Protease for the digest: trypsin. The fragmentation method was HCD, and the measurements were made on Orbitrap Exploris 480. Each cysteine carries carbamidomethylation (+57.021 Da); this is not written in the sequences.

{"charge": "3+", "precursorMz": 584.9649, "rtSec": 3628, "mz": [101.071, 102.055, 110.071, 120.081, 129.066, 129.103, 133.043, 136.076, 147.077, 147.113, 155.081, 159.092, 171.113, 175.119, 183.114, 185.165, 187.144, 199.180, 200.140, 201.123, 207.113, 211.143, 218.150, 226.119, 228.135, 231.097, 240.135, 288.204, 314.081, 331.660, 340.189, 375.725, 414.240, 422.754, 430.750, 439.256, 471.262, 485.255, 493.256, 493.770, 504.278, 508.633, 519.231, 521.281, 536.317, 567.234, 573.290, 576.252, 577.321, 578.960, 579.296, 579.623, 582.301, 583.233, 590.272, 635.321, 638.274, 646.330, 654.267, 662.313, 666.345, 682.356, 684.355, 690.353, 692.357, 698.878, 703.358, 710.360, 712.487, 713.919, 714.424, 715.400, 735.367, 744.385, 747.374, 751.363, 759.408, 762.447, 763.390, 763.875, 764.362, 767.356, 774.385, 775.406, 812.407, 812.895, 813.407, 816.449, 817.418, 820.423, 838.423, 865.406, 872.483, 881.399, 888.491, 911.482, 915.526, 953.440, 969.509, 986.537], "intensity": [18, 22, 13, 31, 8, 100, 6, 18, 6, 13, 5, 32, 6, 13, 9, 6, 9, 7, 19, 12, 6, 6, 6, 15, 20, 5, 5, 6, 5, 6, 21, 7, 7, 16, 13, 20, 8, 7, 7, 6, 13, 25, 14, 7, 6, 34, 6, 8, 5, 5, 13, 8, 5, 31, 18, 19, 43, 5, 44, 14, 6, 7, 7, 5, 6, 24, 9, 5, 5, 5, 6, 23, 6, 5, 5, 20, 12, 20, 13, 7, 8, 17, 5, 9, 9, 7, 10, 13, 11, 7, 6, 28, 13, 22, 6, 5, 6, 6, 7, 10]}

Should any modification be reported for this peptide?
Yes, this peptide carries oxidation on M12.

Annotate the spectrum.
175.119 = y1 | 583.233 = y4 | 654.267 = y5 | 767.356 = y6 | 881.399 = y7 | 747.374 = y12++ | 812.895 = y13++ | 646.330 = b5 | 759.408 = b6 | 872.483 = b7 | 986.537 = b8 | 493.770 = b8++ | 519.231 = y4-CH4SO | 590.272 = y5-CH4SO | 703.358 = y6-CH4SO | 969.509 = b8-NH3 | 485.255 = b8-NH3++ | 577.321 = b10-NH3++ | 578.960 = p-H2O+++ | 579.296 = p-NH3+++ | 102.055 = imm. E | 133.043 = imm. C(cam)

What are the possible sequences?
* KMEKELINLATM[Oxidation]CR, high

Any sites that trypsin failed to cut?
Uncut after K1 and K4; total 2.

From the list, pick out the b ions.
b5, b6, b7 and b8.